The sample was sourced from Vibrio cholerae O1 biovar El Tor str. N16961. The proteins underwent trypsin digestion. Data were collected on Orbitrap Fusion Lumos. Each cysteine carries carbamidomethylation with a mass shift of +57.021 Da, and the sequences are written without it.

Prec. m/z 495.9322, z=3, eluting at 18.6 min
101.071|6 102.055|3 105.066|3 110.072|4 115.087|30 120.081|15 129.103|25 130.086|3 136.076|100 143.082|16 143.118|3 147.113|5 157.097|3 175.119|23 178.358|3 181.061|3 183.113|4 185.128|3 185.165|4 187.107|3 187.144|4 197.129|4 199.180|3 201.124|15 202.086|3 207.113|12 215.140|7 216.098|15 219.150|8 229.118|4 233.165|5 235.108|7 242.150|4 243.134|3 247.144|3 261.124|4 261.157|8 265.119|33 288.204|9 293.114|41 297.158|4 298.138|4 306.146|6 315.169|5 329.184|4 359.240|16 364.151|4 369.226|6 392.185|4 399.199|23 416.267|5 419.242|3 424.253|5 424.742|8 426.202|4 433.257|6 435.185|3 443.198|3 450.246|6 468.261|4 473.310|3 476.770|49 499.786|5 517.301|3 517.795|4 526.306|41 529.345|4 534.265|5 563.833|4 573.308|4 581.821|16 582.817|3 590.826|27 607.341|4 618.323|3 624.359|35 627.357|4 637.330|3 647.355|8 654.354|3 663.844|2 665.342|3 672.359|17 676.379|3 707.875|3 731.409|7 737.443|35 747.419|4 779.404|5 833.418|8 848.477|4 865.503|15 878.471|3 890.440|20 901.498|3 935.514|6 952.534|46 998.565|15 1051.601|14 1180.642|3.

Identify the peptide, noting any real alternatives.
AAYEVSQLQHAIR
Posterior probability: 0.99

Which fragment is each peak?
101.071 -> imm Q, 102.055 -> imm E, 110.072 -> imm H, 115.087 -> a2, 136.076 -> imm Y, 143.082 -> b2, 175.119 -> y1, 185.128 -> int(AI), 187.107 -> int(VS), 201.124 -> int(EV-CO), 207.113 -> int(AY-CO), 216.098 -> int(SQ), 229.118 -> int(EV), 235.108 -> int(AY), 242.150 -> int(QL), 265.119 -> int(YE-CO), 288.204 -> y2, 293.114 -> int(YE), 297.158 -> int(VSQ-H2O), 306.146 -> b3, 315.169 -> int(VSQ), 329.184 -> int(SQL), 359.240 -> y3, 364.151 -> int(AYE), 369.226 -> y6++, 392.185 -> int(YEV), 424.742 -> y7-NH3++, 433.257 -> y7++, 435.185 -> b4, 450.246 -> int(LQHA), 468.261 -> y8-NH3++, 476.770 -> y8++, 517.301 -> y9-H2O++, 517.795 -> y9-NH3++, 526.306 -> y9++, 581.821 -> y10-H2O++, 590.826 -> y10++, 624.359 -> y5, 663.844 -> y11-NH3++, 672.359 -> y11++, 707.875 -> y12++, 737.443 -> y6, 848.477 -> y7-NH3, 865.503 -> y7, 935.514 -> y8-NH3, 952.534 -> y8, 1051.601 -> y9, 1180.642 -> y10